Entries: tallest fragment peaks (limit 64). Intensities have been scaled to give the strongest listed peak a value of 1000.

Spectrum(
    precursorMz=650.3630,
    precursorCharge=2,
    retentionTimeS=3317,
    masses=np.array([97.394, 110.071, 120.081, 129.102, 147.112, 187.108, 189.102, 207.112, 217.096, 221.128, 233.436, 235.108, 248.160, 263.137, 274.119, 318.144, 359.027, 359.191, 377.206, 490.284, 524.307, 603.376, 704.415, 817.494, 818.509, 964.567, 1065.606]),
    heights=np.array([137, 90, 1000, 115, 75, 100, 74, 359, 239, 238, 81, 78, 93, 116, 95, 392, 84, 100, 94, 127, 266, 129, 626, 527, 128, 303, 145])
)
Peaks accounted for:
120.081  immonium F
704.415  y6
817.494  y7
318.144  b3-H2O
207.112  a2
964.567  y8
524.307  y9-H2O 2+
217.096  b2-H2O
1065.606  y9
603.376  y5
490.284  y4
129.102  y1-H2O
359.191  y3-H2O
377.206  y3
248.160  y2
235.108  b2
147.112  y1
Peptide matches:
  FSTFLTLLETK (prob. 99%)
Modifications: none
Chemical formula: C62H98N12O18
Theoretical neutral mass: 1298.7122 Da
Precursor mass error: -0.6 ppm
Matched intensity: 80%
Backbone bonds with an ion: 9 of 10
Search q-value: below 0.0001
Source protein: PH domain-containing protein (NEZAVI_LOCUS13987, A0A9P0HNC8)
Residues: 183-193
Taxon: Nezara viridula
Stretches of unproven order: F1-S2

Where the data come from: The sample under study is from Nezara viridula. The sample: material: salivary glands; sex and stage: mature female; extract: soluble protein extract, trypsin digest. Digestion enzyme: trypsin. Instrument = Q Exactive Plus.